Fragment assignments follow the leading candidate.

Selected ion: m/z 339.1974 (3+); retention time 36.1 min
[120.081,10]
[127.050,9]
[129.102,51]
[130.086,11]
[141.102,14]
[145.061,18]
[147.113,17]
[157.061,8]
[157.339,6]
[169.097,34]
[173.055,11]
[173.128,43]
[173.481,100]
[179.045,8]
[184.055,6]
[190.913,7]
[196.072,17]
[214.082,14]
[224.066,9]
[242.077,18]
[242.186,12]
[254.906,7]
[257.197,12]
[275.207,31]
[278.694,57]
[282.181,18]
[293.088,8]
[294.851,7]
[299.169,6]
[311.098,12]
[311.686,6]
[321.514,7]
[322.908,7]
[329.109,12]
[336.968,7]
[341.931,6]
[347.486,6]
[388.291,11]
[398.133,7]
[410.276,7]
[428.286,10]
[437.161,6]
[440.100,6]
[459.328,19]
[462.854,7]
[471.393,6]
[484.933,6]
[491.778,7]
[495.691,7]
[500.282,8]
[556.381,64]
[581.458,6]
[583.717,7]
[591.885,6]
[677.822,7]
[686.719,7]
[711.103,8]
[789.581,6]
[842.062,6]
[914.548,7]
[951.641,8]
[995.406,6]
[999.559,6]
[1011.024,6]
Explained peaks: {"147.113": "y1 +K", "275.207": "y2 +K", "388.291": "y3 +I", "459.328": "y4 +A", "556.381": "y5 +P", "278.694": "y5²⁺", "173.055": "b2 +DG", "129.102": "y1-H2O", "130.086": "y1-NH3", "257.197": "y2-H2O", "242.077": "b3-H2O", "329.109": "b4-H2O", "145.061": "a2", "282.181": "IPA internal", "410.276": "PAIK internal"}
Match: DGSSIPAIKK
Estimated probability: 99%
Modified residues: none
Elemental formula: C44H78N12O15
Monoisotopic mass: 1014.5710 Da
Mass error: -0.6 ppm
Cleavages seen: 6 of 9
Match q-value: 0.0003
Protein: Histone H1 (ch1, Q39576)
Residues: 45-54
Neutral mass: 1014.570 Da
Order not fixed by the main ion series: D1-G2, S3-I5

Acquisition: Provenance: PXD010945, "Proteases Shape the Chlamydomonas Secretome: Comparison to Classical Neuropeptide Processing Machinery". Sample source (organism): Chlamydomonas reinhardtii. Sample conditions: material: soluble secretome of mating gametes; extract: SDS-PAGE gel slice, tryptic digest. Proteins were digested with trypsin. Which instrument and fragmentation? Orbitrap Fusion and HCD.